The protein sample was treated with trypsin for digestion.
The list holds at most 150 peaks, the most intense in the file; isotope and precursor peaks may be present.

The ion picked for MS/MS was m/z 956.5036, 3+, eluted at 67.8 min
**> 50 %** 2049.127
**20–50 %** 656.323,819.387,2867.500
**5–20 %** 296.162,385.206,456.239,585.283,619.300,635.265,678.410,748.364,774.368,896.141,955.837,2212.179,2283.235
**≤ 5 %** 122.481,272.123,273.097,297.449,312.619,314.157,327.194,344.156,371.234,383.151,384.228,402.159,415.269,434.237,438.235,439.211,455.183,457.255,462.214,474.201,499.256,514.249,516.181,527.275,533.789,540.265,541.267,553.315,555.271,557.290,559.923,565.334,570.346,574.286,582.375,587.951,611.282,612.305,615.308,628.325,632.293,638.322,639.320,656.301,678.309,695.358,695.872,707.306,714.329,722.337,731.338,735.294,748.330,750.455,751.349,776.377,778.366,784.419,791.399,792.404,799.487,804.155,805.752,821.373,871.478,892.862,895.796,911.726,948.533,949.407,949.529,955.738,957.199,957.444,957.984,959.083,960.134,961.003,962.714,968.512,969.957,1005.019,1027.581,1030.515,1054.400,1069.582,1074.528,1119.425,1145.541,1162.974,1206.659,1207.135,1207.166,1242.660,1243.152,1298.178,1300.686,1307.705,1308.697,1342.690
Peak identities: 2049.127: y19; 2867.500: prec; 819.387: b8; 656.323: b7; 585.283: b6; 2212.179: y20; 385.206: b4; 2283.235: y21; 456.239: b5; 533.789: y9^2; 272.123: int. AEA; 582.375: y5; 638.322: b7-H2O; 1298.178: y24-NH3^2; 628.325: a7; 639.320: b7-H2O isotope; 557.290: a6; 1207.166: y22^2 isotope; 1206.659: y22^2; 565.334: y5-NH3; 1300.686: y11; 438.235: b5-H2O
Likeliest peptide: AIAEAEAYPGPSLIIAYAPC[Carbamidomethyl]INHGIKK
How sure: probable, 90%
Also possible: none
Formula: C131H207N33O37S
Monoisotopic mass: 2866.5051 Da
Mass error: -5.6 ppm
Backbone bonds with an ion: 8 of 26